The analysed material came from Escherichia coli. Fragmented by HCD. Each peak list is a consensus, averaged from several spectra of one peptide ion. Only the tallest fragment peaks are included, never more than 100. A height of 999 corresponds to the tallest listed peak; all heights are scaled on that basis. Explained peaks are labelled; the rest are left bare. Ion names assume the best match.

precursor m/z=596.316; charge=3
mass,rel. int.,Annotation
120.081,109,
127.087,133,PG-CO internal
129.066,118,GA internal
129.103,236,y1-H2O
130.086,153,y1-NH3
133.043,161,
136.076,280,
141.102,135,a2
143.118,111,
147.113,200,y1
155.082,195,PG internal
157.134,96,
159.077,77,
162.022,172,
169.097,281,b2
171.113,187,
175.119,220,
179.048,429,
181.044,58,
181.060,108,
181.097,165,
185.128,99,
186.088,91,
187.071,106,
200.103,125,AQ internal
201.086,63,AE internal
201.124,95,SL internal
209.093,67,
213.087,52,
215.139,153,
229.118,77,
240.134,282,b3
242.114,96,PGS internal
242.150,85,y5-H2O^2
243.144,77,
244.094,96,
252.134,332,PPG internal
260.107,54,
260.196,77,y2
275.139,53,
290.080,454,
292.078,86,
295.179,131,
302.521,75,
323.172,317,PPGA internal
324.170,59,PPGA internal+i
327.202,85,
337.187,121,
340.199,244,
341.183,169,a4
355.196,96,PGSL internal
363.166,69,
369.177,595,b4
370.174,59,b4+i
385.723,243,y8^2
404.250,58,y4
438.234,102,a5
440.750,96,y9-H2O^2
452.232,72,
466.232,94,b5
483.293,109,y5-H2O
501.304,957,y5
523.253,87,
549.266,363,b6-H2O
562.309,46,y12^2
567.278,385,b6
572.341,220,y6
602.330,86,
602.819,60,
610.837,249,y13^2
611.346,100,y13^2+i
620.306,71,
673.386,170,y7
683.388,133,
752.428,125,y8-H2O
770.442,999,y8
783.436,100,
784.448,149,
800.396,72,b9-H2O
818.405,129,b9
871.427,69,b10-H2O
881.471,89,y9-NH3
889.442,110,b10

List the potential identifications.
PAAEPTPPGAQPTAPGSLK
Reliability: near certain
Lower-ranked matches: none close

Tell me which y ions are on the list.
y1, y2, y4, y5, y6, y7, y8, y12 and y13.

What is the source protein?
Catalase HPII (katE, P21179), residues 38 to 56.

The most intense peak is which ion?
The identity of the m/z 770.442 peak is y8: the last 8 residues (PTAPGSLK), charge 1+.